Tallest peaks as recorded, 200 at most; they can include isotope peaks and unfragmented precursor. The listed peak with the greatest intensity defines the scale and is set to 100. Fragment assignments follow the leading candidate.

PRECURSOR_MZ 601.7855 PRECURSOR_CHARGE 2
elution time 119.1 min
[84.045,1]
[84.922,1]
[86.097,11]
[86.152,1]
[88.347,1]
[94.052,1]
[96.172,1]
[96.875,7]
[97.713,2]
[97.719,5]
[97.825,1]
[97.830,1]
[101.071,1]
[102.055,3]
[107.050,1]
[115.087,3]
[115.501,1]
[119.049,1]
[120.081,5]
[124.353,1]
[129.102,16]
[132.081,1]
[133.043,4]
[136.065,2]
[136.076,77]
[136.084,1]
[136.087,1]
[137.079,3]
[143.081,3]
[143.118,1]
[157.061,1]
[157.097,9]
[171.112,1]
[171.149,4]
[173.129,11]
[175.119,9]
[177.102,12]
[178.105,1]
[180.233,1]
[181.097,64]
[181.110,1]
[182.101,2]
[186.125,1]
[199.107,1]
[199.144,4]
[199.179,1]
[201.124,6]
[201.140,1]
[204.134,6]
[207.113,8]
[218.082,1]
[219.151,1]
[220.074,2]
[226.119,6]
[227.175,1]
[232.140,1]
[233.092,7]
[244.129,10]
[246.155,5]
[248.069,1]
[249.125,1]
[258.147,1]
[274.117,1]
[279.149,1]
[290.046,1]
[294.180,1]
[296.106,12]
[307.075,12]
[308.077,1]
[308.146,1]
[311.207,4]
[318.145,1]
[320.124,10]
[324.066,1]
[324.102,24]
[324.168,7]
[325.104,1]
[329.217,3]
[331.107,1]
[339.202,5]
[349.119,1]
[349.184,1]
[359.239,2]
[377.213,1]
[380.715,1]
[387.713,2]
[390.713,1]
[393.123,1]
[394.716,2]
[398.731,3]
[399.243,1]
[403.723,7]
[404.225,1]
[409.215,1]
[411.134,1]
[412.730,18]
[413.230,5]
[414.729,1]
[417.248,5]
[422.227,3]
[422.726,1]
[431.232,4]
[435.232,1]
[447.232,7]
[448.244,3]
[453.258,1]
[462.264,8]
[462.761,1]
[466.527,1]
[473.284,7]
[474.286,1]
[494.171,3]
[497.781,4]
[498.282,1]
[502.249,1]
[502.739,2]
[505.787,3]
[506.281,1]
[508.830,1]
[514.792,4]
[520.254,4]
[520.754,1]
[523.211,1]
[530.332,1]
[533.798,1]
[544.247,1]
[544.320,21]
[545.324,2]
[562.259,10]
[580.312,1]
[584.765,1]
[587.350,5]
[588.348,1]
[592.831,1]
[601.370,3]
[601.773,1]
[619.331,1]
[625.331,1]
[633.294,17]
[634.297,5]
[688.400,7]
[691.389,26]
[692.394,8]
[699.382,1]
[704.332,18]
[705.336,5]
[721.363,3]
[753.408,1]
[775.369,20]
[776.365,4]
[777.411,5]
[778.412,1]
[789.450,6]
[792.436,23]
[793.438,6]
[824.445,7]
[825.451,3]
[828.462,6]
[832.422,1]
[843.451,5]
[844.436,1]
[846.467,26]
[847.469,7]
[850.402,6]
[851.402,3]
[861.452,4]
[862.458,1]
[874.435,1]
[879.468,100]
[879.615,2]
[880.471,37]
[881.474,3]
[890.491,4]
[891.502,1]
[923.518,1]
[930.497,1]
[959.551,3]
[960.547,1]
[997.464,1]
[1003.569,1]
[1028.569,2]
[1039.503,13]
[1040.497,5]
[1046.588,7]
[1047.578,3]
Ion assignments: {"175.119": "y1 +R", "246.155": "y2 +A", "359.239": "y3 +L", "473.284": "y4 +N", "544.320": "y5 +A", "691.389": "y6 +F", "792.436": "y7 +T", "879.468": "y8 +S", "1039.503": "y9 +C(+57.02)", "520.254": "y9++", "324.102": "b2 +YC(+57.02)", "411.134": "b3 +S", "387.713": "y7-H2O++", "861.452": "y8-H2O", "431.232": "y8-H2O++", "393.123": "b3-H2O", "494.171": "b4-H2O", "296.106": "a2", "220.074": "int(C(+57.02)S-CO)", "248.069": "int(C(+57.02)S)", "249.125": "int(TF)", "331.107": "int(C(+57.02)ST-H2O)", "349.119": "int(C(+57.02)ST)", "86.097": "immonium L/I", "120.081": "immonium F", "133.043": "immonium C(cam)", "136.076": "immonium Y", "137.079": "immonium Y isotope", "325.104": "b2 isotope", "474.286": "y4 isotope", "520.754": "y9++ isotope", "545.324": "y5 isotope", "692.394": "y6 isotope", "793.438": "y7 isotope", "862.458": "y8-H2O isotope", "880.471": "y8 isotope", "881.474": "y8 2nd isotope"}
Peptide: YC(+57.02)STFANLAR
How sure: 0.99
Molecular formula: C52H79N15O16S | Monoisotopic mass: 1201.5550 Da | Mass error: +1.2 ppm | Explained intensity: 42% | Bonds covered: 9 of 9 | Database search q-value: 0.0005 | Order taken from the database: none

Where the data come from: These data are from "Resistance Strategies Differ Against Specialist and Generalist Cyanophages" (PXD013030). Conditions of this sample: organism: Synechococcus; treatment: cyanophage infection. Proteins were subjected to digestion with trypsin. Mass spectrometer Q Exactive, fragmentation HCD.